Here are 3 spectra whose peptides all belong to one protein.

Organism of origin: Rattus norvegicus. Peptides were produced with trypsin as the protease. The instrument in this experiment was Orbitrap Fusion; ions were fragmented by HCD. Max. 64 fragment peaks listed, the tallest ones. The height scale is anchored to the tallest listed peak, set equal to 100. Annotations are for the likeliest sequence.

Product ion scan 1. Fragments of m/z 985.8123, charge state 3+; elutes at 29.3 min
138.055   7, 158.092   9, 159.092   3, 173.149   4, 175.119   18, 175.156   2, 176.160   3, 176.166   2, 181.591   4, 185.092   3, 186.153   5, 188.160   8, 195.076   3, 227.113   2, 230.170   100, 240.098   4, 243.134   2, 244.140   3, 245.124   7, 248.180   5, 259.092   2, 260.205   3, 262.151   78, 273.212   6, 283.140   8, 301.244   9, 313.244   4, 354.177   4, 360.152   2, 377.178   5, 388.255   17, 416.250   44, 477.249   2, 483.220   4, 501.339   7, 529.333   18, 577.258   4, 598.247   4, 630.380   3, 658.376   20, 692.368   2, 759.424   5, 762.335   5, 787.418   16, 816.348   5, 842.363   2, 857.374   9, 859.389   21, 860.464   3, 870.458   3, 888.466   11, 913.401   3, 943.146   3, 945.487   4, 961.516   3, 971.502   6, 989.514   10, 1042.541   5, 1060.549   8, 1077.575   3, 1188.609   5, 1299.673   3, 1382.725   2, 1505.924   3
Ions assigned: 175.119: y1 +R, 262.151: y2 +S, 377.178: y3 +D, 577.258: y5 +AE, 762.335: y7 +GQ, 859.389: y8 +P, 416.250: b1 +(tmt)-W, 529.333: b2 +I, 658.376: b3 +E, 787.418: b4 +E, 888.466: b5 +T, 989.514: b6 +T, 1060.549: b7 +A, 1188.609: b8 +Q, 158.092: y1-NH3, 244.140: y2-H2O, 245.124: y2-NH3, 360.152: y3-NH3, 842.363: y8-NH3, 870.458: b5-H2O, 971.502: b6-H2O, 1042.541: b7-H2O, 388.255: a1, 501.339: a2, 630.380: a3, 759.424: a4, 961.516: a6, 243.134: int IE, 259.092: int EE, 283.140: int PGQ, 354.177: int PGQA, 483.220: int PGQAE, 598.247: int PGQAED, 159.092: imm W, 230.170: whole tag
Best candidate: (tmt)-WIEETTAQQEM(ox)M(ox)K(tmt)PGQAEDSR
Confidence: 0.99

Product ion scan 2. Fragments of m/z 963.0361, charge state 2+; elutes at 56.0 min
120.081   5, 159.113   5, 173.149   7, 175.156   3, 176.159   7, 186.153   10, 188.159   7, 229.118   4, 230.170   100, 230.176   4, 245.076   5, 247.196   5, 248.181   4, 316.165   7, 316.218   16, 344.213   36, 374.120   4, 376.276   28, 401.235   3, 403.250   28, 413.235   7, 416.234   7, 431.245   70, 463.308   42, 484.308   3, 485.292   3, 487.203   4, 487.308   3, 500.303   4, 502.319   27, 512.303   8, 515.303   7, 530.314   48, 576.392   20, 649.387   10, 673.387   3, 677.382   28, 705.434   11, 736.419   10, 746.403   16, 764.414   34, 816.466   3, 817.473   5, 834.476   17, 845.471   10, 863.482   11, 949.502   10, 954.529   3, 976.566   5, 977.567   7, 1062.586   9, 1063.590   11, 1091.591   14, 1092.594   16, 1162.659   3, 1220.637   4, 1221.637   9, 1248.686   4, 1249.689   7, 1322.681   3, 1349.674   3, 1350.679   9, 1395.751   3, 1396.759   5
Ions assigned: 376.276: y1 +K(tmt), 463.308: y2 +S, 576.392: y3 +I, 705.434: y4 +E, 834.476: y5 +E, 949.502: y6 +D, 1062.586: y7 +L, 1248.686: y9 +SV, 1395.751: y10 +F, 344.213: b1 +(tmt)-N, 431.245: b2 +S, 530.314: b3 +V, 677.382: b4 +F, 764.414: b5 +S, 863.482: b6 +V, 976.566: b7 +L, 1091.591: b8 +D, 1220.637: b9 +E, 1349.674: b10 +E, 816.466: y5-H2O, 413.235: b2-H2O, 512.303: b3-H2O, 746.403: b5-H2O, 845.471: b6-H2O, 316.218: a1, 403.250: a2, 502.319: a3, 649.387: a4, 736.419: a5, 954.529: precursor-NH3 2+, 229.118: int LD, 245.076: int DE, 374.120: int DEE, 487.203: int LDEE, 120.081: imm F, 230.170: whole tag, 1063.590: y7 M+1, 1092.594: b8 M+1
Best candidate: (tmt)-NSVFSVLDEEISK(tmt)
Confidence: 0.99

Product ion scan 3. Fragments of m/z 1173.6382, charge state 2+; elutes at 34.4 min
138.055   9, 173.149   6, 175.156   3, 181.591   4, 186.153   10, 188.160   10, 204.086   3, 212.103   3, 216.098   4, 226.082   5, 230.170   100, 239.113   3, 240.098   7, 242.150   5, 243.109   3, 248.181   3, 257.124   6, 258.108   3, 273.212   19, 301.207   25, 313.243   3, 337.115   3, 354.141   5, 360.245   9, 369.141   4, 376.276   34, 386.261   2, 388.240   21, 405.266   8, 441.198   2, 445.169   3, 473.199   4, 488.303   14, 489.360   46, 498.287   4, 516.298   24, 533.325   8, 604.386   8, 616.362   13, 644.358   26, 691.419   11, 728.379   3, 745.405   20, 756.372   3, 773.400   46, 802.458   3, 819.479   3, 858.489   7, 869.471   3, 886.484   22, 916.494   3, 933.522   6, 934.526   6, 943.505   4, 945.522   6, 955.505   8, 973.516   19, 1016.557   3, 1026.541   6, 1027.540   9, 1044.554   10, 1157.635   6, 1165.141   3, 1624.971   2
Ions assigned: 376.276: y1 +K(tmt), 489.360: y2 +L, 604.386: y3 +D, 691.419: y4 +S, 819.479: y5 +Q, 933.522: y6 +N, 301.207: b1 +(tmt)-A, 388.240: b2 +S, 516.298: b3 +Q, 644.358: b4 +Q, 773.400: b5 +E, 886.484: b6 +L, 973.516: b7 +S, 1044.554: b8 +A, 1157.635: b9 +L, 802.458: y5-NH3, 916.494: y6-NH3, 498.287: b3-H2O, 756.372: b5-NH3, 955.505: b7-H2O, 1026.541: b8-H2O, 273.212: a1, 360.245: a2, 488.303: a3, 616.362: a4, 745.405: a5, 858.489: a6, 945.522: a7, 1016.557: a8, 216.098: int SQ, 240.098: int QE-H2O, 242.150: int LQ, 243.109: int QN, 257.124: int QQ, 258.108: int QE, 445.169: int NQSD, 473.199: int SQQE, 230.170: whole tag, 934.526: y6 M+1
Best candidate: (tmt)-ASQQELSALQQNQSDLK(tmt)
Confidence: 0.99

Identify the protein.
Microtubule-actin cross-linking factor 1 (Macf1, D3ZHV2).